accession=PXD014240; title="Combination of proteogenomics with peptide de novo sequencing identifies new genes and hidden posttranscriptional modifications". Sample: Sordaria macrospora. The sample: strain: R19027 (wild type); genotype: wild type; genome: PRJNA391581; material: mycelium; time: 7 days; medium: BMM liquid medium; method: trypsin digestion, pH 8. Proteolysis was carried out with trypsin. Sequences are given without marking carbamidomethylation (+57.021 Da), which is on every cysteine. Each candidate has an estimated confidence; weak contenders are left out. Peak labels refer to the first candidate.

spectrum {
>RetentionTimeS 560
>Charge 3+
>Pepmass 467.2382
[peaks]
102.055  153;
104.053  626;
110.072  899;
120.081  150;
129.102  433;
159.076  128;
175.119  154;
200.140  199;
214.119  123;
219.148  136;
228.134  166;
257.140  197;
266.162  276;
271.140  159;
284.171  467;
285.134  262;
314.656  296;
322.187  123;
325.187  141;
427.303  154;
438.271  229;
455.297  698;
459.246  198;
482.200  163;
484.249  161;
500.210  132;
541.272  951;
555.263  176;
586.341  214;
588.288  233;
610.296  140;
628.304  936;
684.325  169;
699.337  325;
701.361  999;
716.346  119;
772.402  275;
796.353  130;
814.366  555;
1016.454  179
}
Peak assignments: {"284.171": "y2", "484.249": "y4", "541.272": "y5", "271.140": "y5(2+)", "628.304": "y6", "314.656": "y6(2+)", "699.337": "y7", "814.366": "y8", "455.297": "b4", "586.341": "b5", "701.361": "b6", "772.402": "b7", "129.102": "y1-H2O", "266.162": "y2-H2O", "610.296": "y6-H2O", "796.353": "y8-H2O", "325.187": "b3-NH3", "438.271": "b4-NH3", "219.148": "b4-H2O(2+)", "427.303": "a4", "159.076": "internal AS", "200.140": "internal NL-CO", "214.119": "internal VN", "228.134": "internal NL", "102.055": "imm E", "104.053": "imm M", "110.072": "imm H"}
Candidates:
1) KVNLMDASGAEHK, 0.99
Modified residues: none; Error: +0.2 ppm; Explained intensity: 82%; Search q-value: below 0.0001; Protein's organism: Sordaria macrospora; Residues whose order the peaks leave open: K1-L4, A10-E11, H12-K13
Probable co-eluting peptide: HFVGNEQEHFR (3+), giving y1 175.119, b2 285.134, y2 322.187, y3 459.246, b5 555.263, y4 588.288, y5 716.346, y8 1016.454